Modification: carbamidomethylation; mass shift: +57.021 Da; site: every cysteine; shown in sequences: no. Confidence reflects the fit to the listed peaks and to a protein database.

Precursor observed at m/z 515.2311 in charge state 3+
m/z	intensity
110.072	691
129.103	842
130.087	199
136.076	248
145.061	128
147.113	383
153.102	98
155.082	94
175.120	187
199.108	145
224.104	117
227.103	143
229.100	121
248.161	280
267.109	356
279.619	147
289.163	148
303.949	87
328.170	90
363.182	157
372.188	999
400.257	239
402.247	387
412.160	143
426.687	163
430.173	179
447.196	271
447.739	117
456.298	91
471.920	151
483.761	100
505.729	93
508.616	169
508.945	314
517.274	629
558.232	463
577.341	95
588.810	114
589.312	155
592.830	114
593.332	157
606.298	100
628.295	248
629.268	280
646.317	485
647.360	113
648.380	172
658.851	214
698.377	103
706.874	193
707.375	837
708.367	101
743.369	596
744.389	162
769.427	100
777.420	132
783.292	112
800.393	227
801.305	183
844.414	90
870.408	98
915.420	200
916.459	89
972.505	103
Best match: HEYQAN[+0.9840]GPEDLNR (99%)
Chemical formula: C64H94N20O25
Monoisotopic mass: 1542.6699 Da
Share of listed intensity explained: 47%
Backbone bonds with an ion: 11 of 12
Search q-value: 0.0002
Taxon: Mus musculus
Neutral mass: 1542.671 Da
Stretches of unproven order: H1-E2
Explained peaks: y1 (175.120); y2 (289.163); y3 (402.247); y4 (517.274); y5 (646.317); y6 (743.369); y6^2 (372.188); y7 (800.393); y8 (915.420); b2 (267.109); b3 (430.173); b4 (558.232); b4^2 (279.619); b5 (629.268); y6-H2O^2 (363.182); b3-H2O (412.160); internal-GP (155.082); internal-PE-CO (199.108); internal-PE (227.103); imm H (110.072); imm Y (136.076)

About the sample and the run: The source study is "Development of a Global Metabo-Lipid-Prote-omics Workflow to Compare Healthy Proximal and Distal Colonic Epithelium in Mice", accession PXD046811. Sample from Mus musculus. Sample conditions: genotype: wild type; health: healthy. Proteolytic enzyme: trypsin. Mass spectrometer: Q Exactive HF-X. Fragmentation method: HCD.